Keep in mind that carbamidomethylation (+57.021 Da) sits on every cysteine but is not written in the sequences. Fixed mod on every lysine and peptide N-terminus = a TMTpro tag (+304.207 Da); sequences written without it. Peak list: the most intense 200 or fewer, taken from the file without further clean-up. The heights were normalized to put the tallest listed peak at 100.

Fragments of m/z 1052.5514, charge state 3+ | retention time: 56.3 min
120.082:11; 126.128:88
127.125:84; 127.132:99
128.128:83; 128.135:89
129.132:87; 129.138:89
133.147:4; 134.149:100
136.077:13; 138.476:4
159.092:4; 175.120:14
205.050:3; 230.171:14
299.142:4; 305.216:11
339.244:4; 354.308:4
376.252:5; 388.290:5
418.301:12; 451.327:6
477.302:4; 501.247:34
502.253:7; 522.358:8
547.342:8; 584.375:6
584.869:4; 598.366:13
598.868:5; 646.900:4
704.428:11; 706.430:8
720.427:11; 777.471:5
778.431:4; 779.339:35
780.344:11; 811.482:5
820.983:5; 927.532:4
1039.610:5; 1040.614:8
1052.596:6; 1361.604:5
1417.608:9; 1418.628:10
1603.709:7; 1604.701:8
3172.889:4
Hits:
- LESKEPFLSVGGYVFDYDYYR 0.99
Calculated mass: 3154.6148 Da
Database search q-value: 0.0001
Protein: RNA-binding Raly-like protein (Ralyl, Q8BTF8)
Protein positions: 112-132
Organism: Mus musculus
Neutral mass: 3154.632 Da
Residues whose order the peaks leave open: S3-E5, S9-V10, G11-D16, Y17-D18
Fragment assignments: 175.12: y1, 501.25: y3, 779.34: y5, 1417.61: y11, 1603.71: y13, 418.30: b1, 547.34: b2, 598.37: b5²⁺, 646.90: b6²⁺, 720.43: b7²⁺, 811.48: b9-H2O²⁺, 778.43: internal ESKE, 120.08: imm. F, 136.08: imm. Y, 305.22: tag ion, 126.13: tag reporter, 127.13: tag reporter, 127.13: tag reporter, 128.13: tag reporter, 128.14: tag reporter, 129.13: tag reporter, 129.14: tag reporter, 133.15: tag reporter, 134.15: tag reporter, 502.25: y3 13C, 598.87: b5²⁺ 13C, 780.34: y5 13C, 1604.70: y13 13C

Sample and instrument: Sample: Mus musculus. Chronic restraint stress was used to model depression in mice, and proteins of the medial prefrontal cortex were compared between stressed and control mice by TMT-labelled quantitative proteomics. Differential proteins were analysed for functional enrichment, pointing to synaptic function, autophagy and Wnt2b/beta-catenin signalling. The sample: material: medial prefrontal cortex. Digest: trypsin. The instrument used was Orbitrap Fusion Lumos.